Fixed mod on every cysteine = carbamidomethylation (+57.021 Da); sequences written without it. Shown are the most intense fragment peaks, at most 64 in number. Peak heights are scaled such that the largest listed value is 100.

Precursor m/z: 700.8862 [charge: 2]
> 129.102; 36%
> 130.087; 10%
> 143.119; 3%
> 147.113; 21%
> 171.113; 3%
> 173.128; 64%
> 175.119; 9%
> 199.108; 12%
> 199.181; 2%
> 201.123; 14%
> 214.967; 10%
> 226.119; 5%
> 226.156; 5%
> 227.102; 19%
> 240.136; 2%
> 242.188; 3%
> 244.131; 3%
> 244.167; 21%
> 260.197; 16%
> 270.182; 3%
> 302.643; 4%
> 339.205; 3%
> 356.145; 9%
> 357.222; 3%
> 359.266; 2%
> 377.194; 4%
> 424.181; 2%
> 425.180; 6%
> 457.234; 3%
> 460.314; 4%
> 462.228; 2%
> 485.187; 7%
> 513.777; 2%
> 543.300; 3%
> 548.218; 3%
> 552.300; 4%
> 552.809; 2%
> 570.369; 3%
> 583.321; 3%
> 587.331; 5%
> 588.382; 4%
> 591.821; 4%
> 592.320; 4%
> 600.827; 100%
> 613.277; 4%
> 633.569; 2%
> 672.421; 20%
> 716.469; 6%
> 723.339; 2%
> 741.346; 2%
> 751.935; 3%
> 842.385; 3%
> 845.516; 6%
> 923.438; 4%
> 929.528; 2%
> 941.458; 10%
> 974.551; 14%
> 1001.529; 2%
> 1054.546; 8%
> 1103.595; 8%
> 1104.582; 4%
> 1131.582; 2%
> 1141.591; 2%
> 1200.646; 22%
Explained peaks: y1 +K (147.113) | y2 +L (260.197) | y3 +V (359.266) | y4 +T (460.314) | y6 +KQ (716.469) | y7 +E (845.516) | y8 +E (974.551) | y9 +E (1103.595) | y9(2+) (552.300) | y10 +P (1200.646) | y10(2+) (600.827) | b2 +SL (201.123) | b8 (941.458) | y1-H2O (129.102) | y1-NH3 (130.087) | y2-H2O (242.188) | y5-H2O (570.369) | y9-H2O(2+) (543.300) | y10-H2O(2+) (591.821) | y10-NH3(2+) (592.320) | b8-H2O (923.438) | b8-H2O(2+) (462.228) | a2 (173.128) | a3 (270.182) | internal PE-CO (199.108) | internal PE (227.102) | internal PEE (356.145) | internal PEEE (485.187) | internal PEEEKQ (741.346)
What it could be:
#1 SLPEEEKQTVLK (almost certain)
PTMs: none; Bond coverage: 9 of 11; From protein: 4-alpha-glucanotransferase (LOC100839794, A0A0Q3GVX8); Residues: 525-536; Taxon: Brachypodium distachyon; Residues whose order the peaks leave open: S1-L2, K7-Q8

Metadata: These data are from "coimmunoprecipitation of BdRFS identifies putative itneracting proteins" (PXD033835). Taxonomy: Brachypodium distachyon. The peptides come from proteins digested with trypsin. Recorded with HCD fragmentation (instrument: Q Exactive HF).